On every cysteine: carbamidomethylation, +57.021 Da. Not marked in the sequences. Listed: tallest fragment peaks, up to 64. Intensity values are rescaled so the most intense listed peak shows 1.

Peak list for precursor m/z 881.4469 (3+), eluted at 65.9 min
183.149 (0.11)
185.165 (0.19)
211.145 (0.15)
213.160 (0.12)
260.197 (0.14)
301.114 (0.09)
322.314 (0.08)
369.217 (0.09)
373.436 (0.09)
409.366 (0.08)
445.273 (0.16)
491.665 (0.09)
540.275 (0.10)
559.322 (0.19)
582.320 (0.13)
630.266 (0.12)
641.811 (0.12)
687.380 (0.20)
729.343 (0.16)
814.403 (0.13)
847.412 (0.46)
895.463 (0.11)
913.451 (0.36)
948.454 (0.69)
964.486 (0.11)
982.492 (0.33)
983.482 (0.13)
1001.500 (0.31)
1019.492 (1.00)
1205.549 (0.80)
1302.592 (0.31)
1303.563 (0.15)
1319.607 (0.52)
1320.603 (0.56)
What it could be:
1. LVSDGQELASPLLNGEATCQNGQLK 0.99
Calculated mass: 2641.3017 Da; Mass error: +6.5 ppm; From protein: Zinc finger protein 239 (ZNF239, Q16600); Species: Homo sapiens; Measured neutral mass: 2641.319 Da; Order not fixed by the main ion series: L1-V2, S3-E7, L8-A9, S10-L13, G15-E16, G22-Q23, L24-K25
Ion assignments:
1019.492,y(9)
1205.549,y(11)
948.454,y(8)
1320.603,y(12) isotope
1319.607,y(12)
847.412,y(7)
913.451,b(9)
982.492,b(10)-H2O
1001.500,y(9)-H2O
1302.592,y(12)-NH3
687.380,y(6)
559.322,y(5)
185.165,a(2)
729.343,b(7)
445.273,y(4)
211.145,internal PL
260.197,y(2)
983.482,b(10)-NH3
213.160,b(2)
183.149,internal PL-CO
895.463,b(9)-H2O
301.114,internal DGQ
369.217,internal LASP

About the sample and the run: Sample species: Homo sapiens. Sample conditions: strain: U2OS; extract: His10-SUMO-2 conjugate purification (denaturing). Cleaved with trypsin. MS2 fragmentation method: HCD.